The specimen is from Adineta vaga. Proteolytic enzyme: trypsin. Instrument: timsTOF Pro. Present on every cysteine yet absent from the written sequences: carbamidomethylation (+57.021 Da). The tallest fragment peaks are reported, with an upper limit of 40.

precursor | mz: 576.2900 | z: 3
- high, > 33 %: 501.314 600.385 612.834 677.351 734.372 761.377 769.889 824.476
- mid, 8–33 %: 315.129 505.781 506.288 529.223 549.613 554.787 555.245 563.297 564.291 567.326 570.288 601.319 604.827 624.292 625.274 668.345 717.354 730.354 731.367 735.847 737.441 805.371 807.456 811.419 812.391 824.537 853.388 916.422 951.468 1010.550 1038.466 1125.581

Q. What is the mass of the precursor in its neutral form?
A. 1725.848 Da, where the mass equals 3 times (m/z − 1.00728).

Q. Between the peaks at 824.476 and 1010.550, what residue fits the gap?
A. That is a gap of 186.074, so it matches tryptophan (W) (residue mass 186.079).

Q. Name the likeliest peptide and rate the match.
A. STANEVDWSHVPTKR (0.99)

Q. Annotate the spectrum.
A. 501.314 y4, 769.889 y13(2+), 734.372 y12(2+), 677.351 y11(2+), 612.834 y10(2+), 824.476 y7, 600.385 y5, 761.377 y13-NH3(2+), 563.297 y9(2+), 737.441 y6, 668.345 y11-H2O(2+), 1125.581 y9, 315.129 int ANE, 505.781 y8(2+), 570.288 prec-H2O(3+), 554.787 y9-NH3(2+), 807.456 y7-NH3, 811.419 y14-H2O(2+), 1010.550 y8

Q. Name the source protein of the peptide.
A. HTH La-type RNA-binding domain-containing protein (IZO911_LOCUS3541, A0A813NK73, Adineta steineri), residues 447 to 461; it is shared, with other genes numbering 5.

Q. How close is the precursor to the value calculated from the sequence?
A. Referenced to the computed m/z of 576.2884, the error is +2.7 ppm.